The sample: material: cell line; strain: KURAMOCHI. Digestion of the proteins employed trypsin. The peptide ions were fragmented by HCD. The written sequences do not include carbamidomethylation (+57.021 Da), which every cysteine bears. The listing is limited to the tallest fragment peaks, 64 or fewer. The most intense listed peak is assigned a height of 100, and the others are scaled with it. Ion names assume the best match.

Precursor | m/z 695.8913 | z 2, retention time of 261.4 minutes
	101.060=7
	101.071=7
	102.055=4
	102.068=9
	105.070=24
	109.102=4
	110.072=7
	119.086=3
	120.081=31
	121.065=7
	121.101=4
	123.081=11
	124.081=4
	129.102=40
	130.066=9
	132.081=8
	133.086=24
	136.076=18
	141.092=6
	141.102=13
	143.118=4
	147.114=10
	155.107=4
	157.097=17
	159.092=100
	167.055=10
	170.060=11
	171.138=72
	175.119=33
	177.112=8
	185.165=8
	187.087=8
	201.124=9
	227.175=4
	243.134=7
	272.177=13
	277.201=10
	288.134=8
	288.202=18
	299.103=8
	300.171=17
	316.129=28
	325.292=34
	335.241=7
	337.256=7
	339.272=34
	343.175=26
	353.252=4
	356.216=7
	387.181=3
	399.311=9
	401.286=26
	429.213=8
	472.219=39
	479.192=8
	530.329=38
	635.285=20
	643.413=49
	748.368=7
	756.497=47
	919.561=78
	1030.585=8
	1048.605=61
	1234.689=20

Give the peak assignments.
175.119 -> y1 | 288.202 -> y2 | 401.286 -> y3 | 530.329 -> y4 | 643.413 -> y5 | 756.497 -> y6 | 919.561 -> y7 | 1048.605 -> y8 | 1234.689 -> y9 | 157.097 -> b1 | 343.175 -> b2 | 472.219 -> b3 | 635.285 -> b4 | 748.368 -> b5 | 1030.585 -> y8-H2O | 129.102 -> a1 | 227.175 -> internal-LL | 243.134 -> internal-LE | 288.134 -> internal-WE-CO | 316.129 -> internal-WE | 356.216 -> internal-LLE | 479.192 -> internal-WEY | 102.055 -> immonium E | 136.076 -> immonium Y | 159.092 -> immonium W

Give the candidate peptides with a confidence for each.
[+43.0058]-LWEYLLELLR (confidence 99%)

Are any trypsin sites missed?
The peptide contains none.

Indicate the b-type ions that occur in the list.
b1, b2, b3, b4 and b5.

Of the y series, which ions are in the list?
y1, y2, y3, y4, y5, y6, y7, y8 and y9.